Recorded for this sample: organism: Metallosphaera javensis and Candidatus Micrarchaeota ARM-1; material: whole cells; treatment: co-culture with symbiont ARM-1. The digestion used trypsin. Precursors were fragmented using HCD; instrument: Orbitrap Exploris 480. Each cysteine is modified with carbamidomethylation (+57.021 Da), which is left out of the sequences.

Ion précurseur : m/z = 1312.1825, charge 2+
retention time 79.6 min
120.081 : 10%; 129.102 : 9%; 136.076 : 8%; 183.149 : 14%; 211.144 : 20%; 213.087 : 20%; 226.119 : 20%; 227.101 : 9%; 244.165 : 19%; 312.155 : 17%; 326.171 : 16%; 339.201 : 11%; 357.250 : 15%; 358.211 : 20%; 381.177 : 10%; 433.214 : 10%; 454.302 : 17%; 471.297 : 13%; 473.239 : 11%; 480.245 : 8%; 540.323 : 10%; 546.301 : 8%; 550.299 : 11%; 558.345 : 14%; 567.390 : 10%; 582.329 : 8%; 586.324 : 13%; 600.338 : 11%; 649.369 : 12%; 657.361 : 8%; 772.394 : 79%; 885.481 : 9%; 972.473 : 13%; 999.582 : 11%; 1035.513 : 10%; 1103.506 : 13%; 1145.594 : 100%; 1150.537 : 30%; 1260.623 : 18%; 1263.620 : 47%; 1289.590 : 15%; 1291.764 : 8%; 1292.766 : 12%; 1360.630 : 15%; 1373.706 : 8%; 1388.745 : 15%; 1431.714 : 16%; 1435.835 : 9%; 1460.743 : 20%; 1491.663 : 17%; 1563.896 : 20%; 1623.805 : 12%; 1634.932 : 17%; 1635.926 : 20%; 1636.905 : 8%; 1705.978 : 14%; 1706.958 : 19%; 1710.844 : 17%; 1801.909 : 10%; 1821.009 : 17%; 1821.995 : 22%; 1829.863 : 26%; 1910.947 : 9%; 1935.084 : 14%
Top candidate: EIPLFLSLSYSLDPYIPEISGNR - 99%
Formula: C122H187N27O37
Calculated monoisotopic mass: 2622.3581 Da
Bonds covered: 12 of 22
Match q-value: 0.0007
Annotation:
120.081 : 10% "imm F"; 129.102 : 9% "?"; 136.076 : 8% "imm Y"; 183.149 : 14% "?"; 211.144 : 20% "?"; 213.087 : 20% "?"; 226.119 : 20% "?"; 227.101 : 9% "?"; 244.165 : 19% "?"; 312.155 : 17% "?"; 326.171 : 16% "int. LDP"; 339.201 : 11% "?"; 357.250 : 15% "?"; 358.211 : 20% "int. PLF"; 381.177 : 10% "?"; 433.214 : 10% "y4"; 454.302 : 17% "?"; 471.297 : 13% "int. IPLF"; 473.239 : 11% "?"; 480.245 : 8% "?"; 540.323 : 10% "?"; 546.301 : 8% "y5"; 550.299 : 11% "?"; 558.345 : 14% "?"; 567.390 : 10% "?"; 582.329 : 8% "b5-H2O"; 586.324 : 13% "?"; 600.338 : 11% "b5"; 649.369 : 12% "?"; 657.361 : 8% "?"; 772.394 : 79% "y7"; 885.481 : 9% "y8"; 972.473 : 13% "?"; 999.582 : 11% "?"; 1035.513 : 10% "?"; 1103.506 : 13% "?"; 1145.594 : 100% "y10"; 1150.537 : 30% "?"; 1260.623 : 18% "y11"; 1263.620 : 47% "?"; 1289.590 : 15% "?"; 1291.764 : 8% "?"; 1292.766 : 12% "?"; 1360.630 : 15% "?"; 1373.706 : 8% "y12"; 1388.745 : 15% "?"; 1431.714 : 16% "?"; 1435.835 : 9% "?"; 1460.743 : 20% "y13"; 1491.663 : 17% "?"; 1563.896 : 20% "?"; 1623.805 : 12% "y14"; 1634.932 : 17% "?"; 1635.926 : 20% "?"; 1636.905 : 8% "?"; 1705.978 : 14% "?"; 1706.958 : 19% "?"; 1710.844 : 17% "y15"; 1801.909 : 10% "?"; 1821.009 : 17% "?"; 1821.995 : 22% "?"; 1829.863 : 26% "?"; 1910.947 : 9% "y17"; 1935.084 : 14% "?"